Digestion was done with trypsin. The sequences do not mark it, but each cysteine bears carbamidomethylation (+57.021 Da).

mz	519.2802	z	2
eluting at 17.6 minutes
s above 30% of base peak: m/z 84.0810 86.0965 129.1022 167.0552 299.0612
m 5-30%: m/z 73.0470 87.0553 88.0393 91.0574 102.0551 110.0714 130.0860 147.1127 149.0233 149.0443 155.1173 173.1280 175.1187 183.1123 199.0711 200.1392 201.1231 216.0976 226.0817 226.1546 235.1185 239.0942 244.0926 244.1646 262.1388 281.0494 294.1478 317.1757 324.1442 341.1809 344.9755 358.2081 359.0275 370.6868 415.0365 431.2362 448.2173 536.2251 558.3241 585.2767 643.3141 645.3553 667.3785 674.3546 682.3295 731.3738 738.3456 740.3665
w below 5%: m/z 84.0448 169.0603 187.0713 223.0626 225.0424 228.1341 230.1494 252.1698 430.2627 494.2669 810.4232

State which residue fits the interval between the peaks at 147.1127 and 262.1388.
For a gap of 115.0261, the match is aspartate (D), with residue mass 115.0269.

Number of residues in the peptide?
Residue count: 8.

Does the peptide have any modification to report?
Nope.

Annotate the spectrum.
y1 (147.1127), y2 (262.1388), y3 (448.2173), y4 (585.2767), y5 (682.3295), y6 (810.4232), b2 (228.1341), y1-H2O (129.1022), y1-NH3 (130.0860), a1 (87.0553), a2 (200.1392), internal PHWD (536.2251), K-NH3 immonium (84.0810), L/I immonium (86.0965), D immonium (88.0393), H immonium (110.0714)

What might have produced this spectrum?
NLKPHWDK
Estimated probability: 0.99
Not ruled out: -

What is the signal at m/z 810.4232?
That peak, m/z 810.4232, is y6: the last 6 residues (KPHWDK), charge 1+.

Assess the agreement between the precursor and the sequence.
That is an error of +0.4 ppm, since the calculated m/z is 519.2800.